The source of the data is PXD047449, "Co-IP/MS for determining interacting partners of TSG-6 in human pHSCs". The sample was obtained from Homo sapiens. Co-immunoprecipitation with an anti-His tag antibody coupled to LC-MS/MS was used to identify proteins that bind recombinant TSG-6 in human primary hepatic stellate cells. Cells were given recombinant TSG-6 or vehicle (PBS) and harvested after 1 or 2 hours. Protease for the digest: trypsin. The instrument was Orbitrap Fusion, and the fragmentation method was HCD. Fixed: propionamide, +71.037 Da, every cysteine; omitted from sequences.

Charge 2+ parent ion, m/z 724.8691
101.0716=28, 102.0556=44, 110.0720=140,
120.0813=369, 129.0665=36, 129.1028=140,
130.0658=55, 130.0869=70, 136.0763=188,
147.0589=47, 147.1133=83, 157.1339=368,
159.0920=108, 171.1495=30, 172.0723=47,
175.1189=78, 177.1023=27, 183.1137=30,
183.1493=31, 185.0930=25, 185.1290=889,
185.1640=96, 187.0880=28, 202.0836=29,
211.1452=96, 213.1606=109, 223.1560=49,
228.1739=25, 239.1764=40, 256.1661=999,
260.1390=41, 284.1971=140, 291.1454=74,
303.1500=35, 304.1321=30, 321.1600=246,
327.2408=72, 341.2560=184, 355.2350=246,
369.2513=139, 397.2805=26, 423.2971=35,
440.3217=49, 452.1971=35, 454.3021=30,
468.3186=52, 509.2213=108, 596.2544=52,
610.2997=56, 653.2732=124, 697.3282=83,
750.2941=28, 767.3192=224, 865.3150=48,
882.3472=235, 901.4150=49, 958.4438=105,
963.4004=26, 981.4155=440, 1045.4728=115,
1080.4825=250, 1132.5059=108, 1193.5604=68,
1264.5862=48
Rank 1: IAALVVDNGSGMCK
How sure: almost certain
Could also be: none close
Chemical formula: C60H105N17O20S2 | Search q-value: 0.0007 | Species: Homo sapiens | Neutral mass: 1447.724 Da | Specificity: one end was not made by the enzyme | Residues whose order the peaks leave open: I1-A2
Ions assigned: 129.10 is y1-H2O, 130.09 is y1-NH3, 147.11 is y1, 157.13 is a2, 172.07 is internal NG, 185.13 is b2, 185.16 is internal LV-CO, 202.08 is internal GSG, 213.16 is internal LV, 228.17 is a3, 256.17 is b3, 284.20 is internal ALV, 303.15 is y2-H2O, 304.13 is y2-NH3, 321.16 is y2, 341.26 is a4, 355.24 is internal AALV, 369.25 is b4, 440.32 is a5, 452.20 is y3, 468.32 is b5, 509.22 is y4, 596.25 is y5, 653.27 is y6, 750.29 is y7-NH3, 767.32 is y7, 865.32 is y8-NH3, 882.35 is y8, 963.40 is y9-H2O, 981.42 is y9, 1080.48 is y10, 1193.56 is y11